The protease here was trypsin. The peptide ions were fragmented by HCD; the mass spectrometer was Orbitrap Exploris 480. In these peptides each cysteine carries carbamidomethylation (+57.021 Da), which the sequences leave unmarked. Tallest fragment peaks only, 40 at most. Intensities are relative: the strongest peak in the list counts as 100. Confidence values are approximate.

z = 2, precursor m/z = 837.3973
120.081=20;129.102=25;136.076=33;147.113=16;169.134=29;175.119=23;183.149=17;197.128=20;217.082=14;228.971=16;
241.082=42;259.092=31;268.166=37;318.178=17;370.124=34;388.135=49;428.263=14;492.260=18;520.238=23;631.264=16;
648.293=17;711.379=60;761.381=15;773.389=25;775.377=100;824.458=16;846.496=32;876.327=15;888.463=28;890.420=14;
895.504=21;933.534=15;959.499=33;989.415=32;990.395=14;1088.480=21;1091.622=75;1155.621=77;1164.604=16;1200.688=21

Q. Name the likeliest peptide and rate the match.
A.
- EEEMPVALPADGM(+15.99)IR - near certain

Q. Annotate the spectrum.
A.
y1+ 175.119
y4+ 492.260
y7+ 775.377
y8+ 888.463
y9+ 959.499
y11+ 1155.621
b2+ 259.092
b3+ 388.135
y4-CH4SO+ 428.263
y7-CH4SO+ 711.379
y8-CH4SO+ 824.458
y9-CH4SO+ 895.504
y11-CH4SO+ 1091.622
b2-H2O+ 241.082
b3-H2O+ 370.124
internal PVA 268.166

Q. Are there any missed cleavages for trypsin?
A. There are none.

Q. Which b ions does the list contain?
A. b2 and b3.

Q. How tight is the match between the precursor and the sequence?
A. With a calculated m/z of 837.3973, the error comes to 0.0 ppm.

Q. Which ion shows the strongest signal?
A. Ion y7+ is the peak at m/z 775.377: the last 7 residues (PADGMIR), charge 1+.